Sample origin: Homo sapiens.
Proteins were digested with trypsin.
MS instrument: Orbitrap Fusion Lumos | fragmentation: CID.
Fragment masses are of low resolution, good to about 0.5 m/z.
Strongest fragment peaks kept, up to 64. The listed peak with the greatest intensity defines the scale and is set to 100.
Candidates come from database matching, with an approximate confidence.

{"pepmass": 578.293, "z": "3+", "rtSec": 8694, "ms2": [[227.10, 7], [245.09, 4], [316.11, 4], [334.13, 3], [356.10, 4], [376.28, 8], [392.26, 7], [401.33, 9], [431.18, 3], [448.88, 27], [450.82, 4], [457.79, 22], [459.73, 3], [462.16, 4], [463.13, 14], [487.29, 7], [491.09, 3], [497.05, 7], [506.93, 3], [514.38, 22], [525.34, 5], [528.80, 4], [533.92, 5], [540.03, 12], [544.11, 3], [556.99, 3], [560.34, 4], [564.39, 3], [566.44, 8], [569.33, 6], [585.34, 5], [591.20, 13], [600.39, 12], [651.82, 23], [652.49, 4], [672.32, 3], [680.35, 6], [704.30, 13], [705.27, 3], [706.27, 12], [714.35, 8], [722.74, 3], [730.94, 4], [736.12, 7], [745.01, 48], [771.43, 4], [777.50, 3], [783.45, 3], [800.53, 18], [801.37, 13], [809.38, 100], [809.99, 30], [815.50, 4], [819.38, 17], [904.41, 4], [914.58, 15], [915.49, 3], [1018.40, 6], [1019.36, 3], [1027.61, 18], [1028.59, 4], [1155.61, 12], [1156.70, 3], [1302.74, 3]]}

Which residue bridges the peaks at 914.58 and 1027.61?
The gap equals 113.03 and corresponds to leucine or isoleucine (L/I), which has a residue mass of 113.08.

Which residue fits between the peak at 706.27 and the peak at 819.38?
That is a gap of 113.11, so it matches leucine or isoleucine (L/I) (residue mass 113.08).

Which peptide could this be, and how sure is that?
  [+229.1629]-DAAINSLLQM[+15.9949]GEEP - 99%

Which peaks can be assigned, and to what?
227.10 (y2-H2O); 245.09 (y2); 356.10 (y3-H2O); 401.33 (b6^2+ or y7-H2O^2+); 431.18 (y4); 448.88 (b7-H2O^2+); 457.79 (b7^2+); 487.29 (b3); 514.38 (b8^2+); 569.33 (b9-H2O^2+); 600.39 (b4); 651.82 (b10^2+); 680.35 (b11^2+); 706.27 (y6); 714.35 (b5); 745.01 (b12^2+); 783.45 (b6-H2O); 800.53 (b13-H2O^2+); 809.38 (b13^2+); 819.38 (y7); 914.58 (b7); 915.49 (b7 isotope); 1027.61 (b8); 1028.59 (b8 isotope); 1155.61 (b9); 1156.70 (b9 isotope); 1302.74 (b10)